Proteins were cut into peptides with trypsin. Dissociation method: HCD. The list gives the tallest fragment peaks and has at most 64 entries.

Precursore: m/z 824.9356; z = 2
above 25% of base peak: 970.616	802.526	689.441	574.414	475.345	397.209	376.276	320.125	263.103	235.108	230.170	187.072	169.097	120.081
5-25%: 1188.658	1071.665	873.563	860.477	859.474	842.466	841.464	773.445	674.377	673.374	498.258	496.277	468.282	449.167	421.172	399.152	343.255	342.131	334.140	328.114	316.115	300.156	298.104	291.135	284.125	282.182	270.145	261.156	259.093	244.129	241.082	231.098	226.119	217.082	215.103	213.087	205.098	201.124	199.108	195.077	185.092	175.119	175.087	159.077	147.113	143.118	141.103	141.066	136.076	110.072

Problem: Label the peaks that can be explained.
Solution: 376.276 is y1 +K(tmt) | 475.345 is y2 +V | 574.414 is y3 +V | 689.441 is y4 +D | 802.526 is y5 +L | 873.563 is y6 +A | 970.616 is y7 +P | 1071.665 is y8 +T | 263.103 is b2 +DF | 320.125 is b3 +G | 449.167 is b4 +E | 235.108 is a2 | 421.172 is a4 | 141.103 is int. PA-CO | 159.077 is int. GE-CO | 169.097 is int. PA | 187.072 is int. GE | 199.108 is int. TP | 205.098 is int. FG | 213.087 is int. ET-H2O | 215.103 is int. DV | 231.098 is int. ET | 241.082 is int. EE-H2O | 259.093 is int. EE | 270.145 is int. TPA | 282.182 is int. PAL | 298.104 is int. GEE-H2O | 300.156 is int. ALD | 316.115 is int. GEE | 334.140 is int. FGE | 397.209 is int. PALD | 496.277 is int. PALDV | 120.081 is imm. F | 230.170 is cleaved tag

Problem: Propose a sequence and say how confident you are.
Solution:
1. DFGEETPALDVVK(tmt), 0.99

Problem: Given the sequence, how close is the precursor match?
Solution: A theoretical m/z of 824.9352 puts the error at +0.5 ppm.